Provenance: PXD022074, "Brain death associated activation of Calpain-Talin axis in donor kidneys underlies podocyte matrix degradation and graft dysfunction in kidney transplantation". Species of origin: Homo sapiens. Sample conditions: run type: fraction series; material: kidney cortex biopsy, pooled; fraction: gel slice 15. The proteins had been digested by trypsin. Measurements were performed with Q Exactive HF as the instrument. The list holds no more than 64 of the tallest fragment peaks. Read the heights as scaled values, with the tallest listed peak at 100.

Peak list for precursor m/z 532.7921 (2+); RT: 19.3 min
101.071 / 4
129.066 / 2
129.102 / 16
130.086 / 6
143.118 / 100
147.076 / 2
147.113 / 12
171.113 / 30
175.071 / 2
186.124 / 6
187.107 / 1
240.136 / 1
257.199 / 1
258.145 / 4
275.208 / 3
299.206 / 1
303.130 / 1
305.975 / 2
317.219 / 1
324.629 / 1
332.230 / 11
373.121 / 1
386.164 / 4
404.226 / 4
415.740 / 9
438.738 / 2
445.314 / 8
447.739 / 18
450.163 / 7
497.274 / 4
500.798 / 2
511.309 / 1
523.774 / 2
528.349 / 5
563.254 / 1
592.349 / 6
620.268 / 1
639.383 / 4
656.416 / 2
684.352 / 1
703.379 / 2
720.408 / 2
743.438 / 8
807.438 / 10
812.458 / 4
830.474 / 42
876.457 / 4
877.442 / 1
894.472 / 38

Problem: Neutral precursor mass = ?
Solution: Multiplying (m/z − 1.00728) by 2 gives a neutral mass of 1063.570 Da.

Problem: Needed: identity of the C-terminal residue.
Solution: K = lysine.

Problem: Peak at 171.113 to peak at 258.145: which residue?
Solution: Here the gap is 87.032, a match for serine (S) with its residue mass of 87.032.

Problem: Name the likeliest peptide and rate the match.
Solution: AVSSQM(ox)IGKK
P(correct): 99%

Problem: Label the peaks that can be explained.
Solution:
147.113 → y1
275.208 → y2
332.230 → y3
445.314 → y4
592.349 → y5
720.408 → y6
807.438 → y7
404.226 → y7^2
894.472 → y8
447.739 → y8^2
497.274 → y9^2
171.113 → b2
258.145 → b3
620.268 → b6
129.102 → y1-H2O
130.086 → y1-NH3
257.199 → y2-H2O
528.349 → y5-CH4SO
703.379 → y6-NH3
743.438 → y7-CH4SO
830.474 → y8-CH4SO
876.457 → y8-H2O
877.442 → y8-NH3
415.740 → y8-CH4SO^2
438.738 → y8-H2O^2
240.136 → b3-H2O
143.118 → a2
147.076 → int SS-CO
175.071 → int SS
186.124 → int GK
187.107 → int VS
299.206 → int IGK
303.130 → int SSQ
450.163 → int SSQM(ox)
101.071 → immonium Q

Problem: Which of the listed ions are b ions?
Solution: b2, b3 and b6.

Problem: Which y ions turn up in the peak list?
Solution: y1, y2, y3, y4, y5, y6, y7, y8 and y9.

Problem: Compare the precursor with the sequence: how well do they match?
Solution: We calculate m/z 532.7921, so the error is +0.1 ppm.

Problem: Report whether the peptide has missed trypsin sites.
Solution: The missed-cleavage count is 1, with no cut after K9.